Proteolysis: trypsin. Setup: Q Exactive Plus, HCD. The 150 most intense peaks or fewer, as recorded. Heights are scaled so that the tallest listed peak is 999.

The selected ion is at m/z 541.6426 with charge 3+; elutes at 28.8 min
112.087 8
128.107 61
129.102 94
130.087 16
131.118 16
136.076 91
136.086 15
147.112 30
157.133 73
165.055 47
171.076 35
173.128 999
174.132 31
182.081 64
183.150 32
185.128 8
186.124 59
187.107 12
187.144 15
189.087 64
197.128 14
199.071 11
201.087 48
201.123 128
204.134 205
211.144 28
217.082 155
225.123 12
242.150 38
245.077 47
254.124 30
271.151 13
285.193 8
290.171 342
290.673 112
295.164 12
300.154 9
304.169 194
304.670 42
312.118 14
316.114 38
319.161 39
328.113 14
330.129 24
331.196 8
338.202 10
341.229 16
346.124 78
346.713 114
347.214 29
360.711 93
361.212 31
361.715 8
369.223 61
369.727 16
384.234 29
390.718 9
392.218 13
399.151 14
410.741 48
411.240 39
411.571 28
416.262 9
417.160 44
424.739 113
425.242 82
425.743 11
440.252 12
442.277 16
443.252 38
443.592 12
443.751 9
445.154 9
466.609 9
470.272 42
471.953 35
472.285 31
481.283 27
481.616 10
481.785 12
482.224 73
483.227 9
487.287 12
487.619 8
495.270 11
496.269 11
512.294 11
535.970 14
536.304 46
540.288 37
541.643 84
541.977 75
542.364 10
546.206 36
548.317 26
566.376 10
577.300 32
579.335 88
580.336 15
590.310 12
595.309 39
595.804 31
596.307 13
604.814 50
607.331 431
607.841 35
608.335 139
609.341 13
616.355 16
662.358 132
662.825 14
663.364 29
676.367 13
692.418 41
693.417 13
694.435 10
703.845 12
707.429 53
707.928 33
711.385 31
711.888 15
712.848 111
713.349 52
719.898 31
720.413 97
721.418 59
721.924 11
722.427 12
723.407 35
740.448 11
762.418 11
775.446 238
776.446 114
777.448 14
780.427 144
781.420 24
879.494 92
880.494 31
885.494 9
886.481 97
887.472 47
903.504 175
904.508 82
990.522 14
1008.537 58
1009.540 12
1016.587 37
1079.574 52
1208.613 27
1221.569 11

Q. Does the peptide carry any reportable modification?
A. Negative.

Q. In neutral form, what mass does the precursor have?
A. By the relation M = (m/z − 1.00728) × 3, M is 1621.906 Da.

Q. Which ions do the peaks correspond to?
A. 112.087 is R-NH3 immonium, 136.076 is Y immonium, 157.133 is a2, 182.081 is y1, 185.128 is b2, 295.164 is y2, 304.169 is b5++, 304.670 is b5++ isotope, 341.229 is b3, 360.711 is b6++, 361.212 is b6++ isotope, 361.715 is b6++ 2nd isotope, 384.234 is int. LNR, 392.218 is y3, 424.739 is b7++, 425.242 is b7++ isotope, 425.743 is b7++ 2nd isotope, 442.277 is a4, 470.272 is b4, 481.283 is b8++, 481.785 is b8++ isotope, 512.294 is int. QLNR, 535.970 is precursor-NH3+++, 541.643 is precursor+++, 541.977 is precursor+++ isotope, 548.317 is y4, 579.335 is a5, 580.336 is a5 isotope, 590.310 is b5-NH3, 607.331 is b5, 607.841 is b10-NH3++, 608.335 is b5 isotope, 609.341 is b5 2nd isotope, 616.355 is b10++, 662.358 is y5, 663.364 is y5 isotope, 692.418 is a6, 693.417 is a6 isotope, 711.385 is y11-NH3++, 711.888 is y11-NH3++ isotope, 719.898 is y11++, 720.413 is b6, 721.418 is b6 isotope, 722.427 is b6 2nd isotope, 775.446 is y6, 776.446 is y6 isotope, 777.448 is y6 2nd isotope, 886.481 is y7-NH3, 903.504 is y7, 904.508 is y7 isotope, 1016.587 is y8

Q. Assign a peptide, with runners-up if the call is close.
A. AIREHLQLNRPIY
Posterior probability: 99%